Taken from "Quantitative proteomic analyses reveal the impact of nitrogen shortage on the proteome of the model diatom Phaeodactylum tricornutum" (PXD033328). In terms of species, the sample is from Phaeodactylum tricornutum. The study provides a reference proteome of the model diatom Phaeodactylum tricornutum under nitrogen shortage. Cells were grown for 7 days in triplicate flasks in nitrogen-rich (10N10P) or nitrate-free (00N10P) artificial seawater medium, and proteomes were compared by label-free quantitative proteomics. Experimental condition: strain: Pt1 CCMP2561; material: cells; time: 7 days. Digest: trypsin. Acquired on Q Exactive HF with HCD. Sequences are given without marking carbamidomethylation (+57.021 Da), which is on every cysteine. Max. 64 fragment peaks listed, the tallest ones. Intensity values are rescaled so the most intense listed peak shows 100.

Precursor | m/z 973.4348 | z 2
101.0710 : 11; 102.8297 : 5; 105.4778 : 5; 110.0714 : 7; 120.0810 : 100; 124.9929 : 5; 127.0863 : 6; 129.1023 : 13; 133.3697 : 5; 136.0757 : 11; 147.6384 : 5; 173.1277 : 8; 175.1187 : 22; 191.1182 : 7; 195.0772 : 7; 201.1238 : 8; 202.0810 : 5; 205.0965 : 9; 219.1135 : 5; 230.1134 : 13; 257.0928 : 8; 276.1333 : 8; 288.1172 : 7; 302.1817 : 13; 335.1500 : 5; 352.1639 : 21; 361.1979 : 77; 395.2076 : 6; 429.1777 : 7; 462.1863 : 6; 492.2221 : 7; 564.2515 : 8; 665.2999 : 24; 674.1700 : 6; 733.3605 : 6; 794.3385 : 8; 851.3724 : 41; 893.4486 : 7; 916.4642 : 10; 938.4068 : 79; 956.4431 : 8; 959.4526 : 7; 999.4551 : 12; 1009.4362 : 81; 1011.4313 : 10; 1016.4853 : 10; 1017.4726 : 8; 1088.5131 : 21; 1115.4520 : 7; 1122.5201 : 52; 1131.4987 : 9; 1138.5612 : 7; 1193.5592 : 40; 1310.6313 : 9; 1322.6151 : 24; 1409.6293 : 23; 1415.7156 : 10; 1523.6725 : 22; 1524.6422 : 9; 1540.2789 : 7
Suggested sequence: FGFANSEALASGETGTACR
Match probability: 99%
Modified residues: only the fixed ones
Molecular formula: C81H124N24O30S
Theoretical neutral mass: 1944.8636 Da
Error: -4.4 ppm
Backbone bonds with an ion: 15 of 18
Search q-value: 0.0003
Protein match: Uncharacterized protein (PHATRDRAFT_40158, B7GAM6)
Protein's organism: Phaeodactylum tricornutum
Measured neutral mass: 1944.855 Da
Peaks accounted for: imm. F (120.0810), y1 (175.1187), internal-FA-CO (191.1182), internal-NS (202.0810), b2 (205.0965), internal-FA (219.1135), internal-GTA (230.1134), internal-GFA (276.1333), internal-SEA (288.1172), y2 (335.1500), b3 (352.1639), y5 (564.2515), y6 (665.2999), y7 (794.3385), y8 (851.3724), y9 (938.4068), y10 (1009.4362), y11 (1122.5201), y12 (1193.5592), y13 (1322.6151), y14 (1409.6293), y15 (1523.6725)